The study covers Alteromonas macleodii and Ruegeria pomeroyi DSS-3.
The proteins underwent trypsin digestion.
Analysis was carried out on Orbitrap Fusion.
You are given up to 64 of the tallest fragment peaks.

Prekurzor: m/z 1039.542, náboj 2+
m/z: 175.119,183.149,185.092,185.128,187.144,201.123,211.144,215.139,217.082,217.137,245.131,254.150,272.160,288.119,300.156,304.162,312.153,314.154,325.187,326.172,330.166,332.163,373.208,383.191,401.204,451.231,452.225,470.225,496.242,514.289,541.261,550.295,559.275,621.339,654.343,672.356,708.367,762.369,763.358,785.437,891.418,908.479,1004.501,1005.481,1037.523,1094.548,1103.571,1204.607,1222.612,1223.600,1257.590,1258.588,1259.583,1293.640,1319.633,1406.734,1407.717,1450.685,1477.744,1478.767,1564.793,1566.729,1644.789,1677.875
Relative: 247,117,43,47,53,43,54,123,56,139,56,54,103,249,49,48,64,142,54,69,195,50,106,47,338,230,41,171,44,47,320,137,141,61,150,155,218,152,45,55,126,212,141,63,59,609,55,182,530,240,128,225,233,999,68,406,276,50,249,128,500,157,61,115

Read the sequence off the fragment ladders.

Precursor: m/z 1039.542; charge: 2+; neutral mass: 2077.069 Da.

Beginning at water plus a proton (19.018), read the y ions from the C-terminus:
y1 175.119: +156.101 = R
y2 304.162: +129.043 = E
y3 451.231: +147.069 = F
y4 550.295: +99.064 = V
y5 621.339: +71.044 = A
y6 708.367: +87.028 = S
y8 908.479: +200.112 = a gap that may be L/I + S, or T + V (this step gives no order)
y9 1037.523: +129.044 = E
y10 1094.548: +57.025 = G
y11 1222.612: +128.064 = Q
y12 1293.640: +71.028 = A
y13 1406.734: +113.094 = L/I
y15 1564.793: +158.059 = a gap that may be A + S, or G + T (this step gives no order)
y16 1677.875: +113.082 = L/I
Spacing between the final y ion and MH+: 400.20 = a gap (residues unknown)

For the b series, read from the N-terminus and start from a proton (1.007):
b2 215.139: +214.132 = a gap that may be L/I + T (this step gives no order)
b3 330.166: +115.027 = D
b4 401.204: +71.038 = A
b5 514.289: +113.085 = L/I
b7 672.356: +158.067 = a gap that may be A + S, or G + T (this step gives no order)
b8 785.437: +113.081 = L/I

Sequence with mass gaps: <214.132>DAL<158.067>LAQGE<200.112>SAVFER. I and L are not distinguished.

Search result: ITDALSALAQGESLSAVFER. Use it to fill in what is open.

214.132 Da is IT, whose residues add up to 214.132.
158.067 Da is SA, whose residues add up to 158.069.
200.112 Da is SL, whose residues add up to 200.116.
Total: 2077.069 Da calculated, 2077.069 Da from the precursor.

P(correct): 99%
Fragment assignments:
1293.64  y12
1094.55  y10
1222.61  y11
1564.79  y15
1406.73  y13
401.20  b4
1477.74  y14
288.12  TDA internal
175.12  y1
451.23  y3
708.37  y6
908.48  y8
330.17  b3
1204.61  y11-H2O
672.36  b7
654.34  b7-H2O
550.30  y4
215.14  b2
1677.88  y16
373.21  a4
272.16  ALS internal
312.15  b3-H2O
621.34  y5
1037.52  y9
217.08  TD internal
785.44  b8
254.15  ALS-H2O internal
187.14  a2
300.16  DAL internal
304.16  y2
514.29  b5
383.19  b4-H2O
185.13  AL internal
201.12  LS internal